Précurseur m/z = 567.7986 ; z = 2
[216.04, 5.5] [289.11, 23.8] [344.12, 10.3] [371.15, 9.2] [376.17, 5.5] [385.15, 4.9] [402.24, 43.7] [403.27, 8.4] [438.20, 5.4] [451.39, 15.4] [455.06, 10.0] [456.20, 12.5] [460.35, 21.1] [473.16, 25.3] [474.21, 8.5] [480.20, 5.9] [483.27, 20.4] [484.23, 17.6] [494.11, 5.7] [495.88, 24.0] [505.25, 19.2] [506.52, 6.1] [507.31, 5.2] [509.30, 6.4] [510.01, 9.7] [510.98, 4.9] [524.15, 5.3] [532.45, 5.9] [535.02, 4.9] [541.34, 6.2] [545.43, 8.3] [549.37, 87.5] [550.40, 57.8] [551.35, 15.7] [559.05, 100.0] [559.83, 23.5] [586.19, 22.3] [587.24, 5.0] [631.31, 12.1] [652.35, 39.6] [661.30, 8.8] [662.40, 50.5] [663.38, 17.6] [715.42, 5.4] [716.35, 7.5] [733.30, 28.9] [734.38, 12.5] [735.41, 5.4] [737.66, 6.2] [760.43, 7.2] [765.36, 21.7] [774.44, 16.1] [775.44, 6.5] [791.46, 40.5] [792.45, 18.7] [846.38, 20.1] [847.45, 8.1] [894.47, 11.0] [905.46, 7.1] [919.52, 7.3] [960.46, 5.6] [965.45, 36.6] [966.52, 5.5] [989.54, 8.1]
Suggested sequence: SGAQELFLNR
ID confidence: secure, 99%
Lower-ranked matches: none close
Mods: none
Theoretical neutral mass: 1133.5829 Da
Error: -0.2 ppm
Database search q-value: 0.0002
Order not fixed by the main ion series: S1-G2
Matched peaks: y2 289.11, y3 402.24, y4 549.37, y5 662.40, y6 791.46, y7 919.52, y7++ 460.35, y8++ 495.88, b3 216.04, b4 344.12, b5 473.16, b6 586.19, b7 733.30, b8 846.38, b9 960.46, y3-NH3 385.15, b5-H2O 455.06, b5-NH3 456.20, b7-H2O 715.42, b7-NH3 716.35, precursor-H2O++ 559.05, y3 M+1 403.27, b5 M+1 474.21, b6 M+1 587.24, y5 M+1 663.38, b7 M+1 734.38, y6 M+1 792.45, b8 M+1 847.45

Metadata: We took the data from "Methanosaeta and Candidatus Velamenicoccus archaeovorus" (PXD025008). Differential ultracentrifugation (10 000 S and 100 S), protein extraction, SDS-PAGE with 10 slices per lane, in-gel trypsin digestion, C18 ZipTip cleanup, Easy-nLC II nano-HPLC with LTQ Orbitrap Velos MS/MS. Sample conditions: run type: fraction series; organism: Methanosaeta and Candidatus Velamenicoccus archaeovorus (enrichment culture); material: cells; medium: methanogenic medium with limonene as carbon source; extract: 10 000 S pellet (10kS cells); fraction: gel slice 01. Proteins were subjected to digestion with trypsin. Instrument: LTQ Orbitrap Velos (fragmentation by CID). Fragment masses are of low resolution, good to about 0.5 m/z.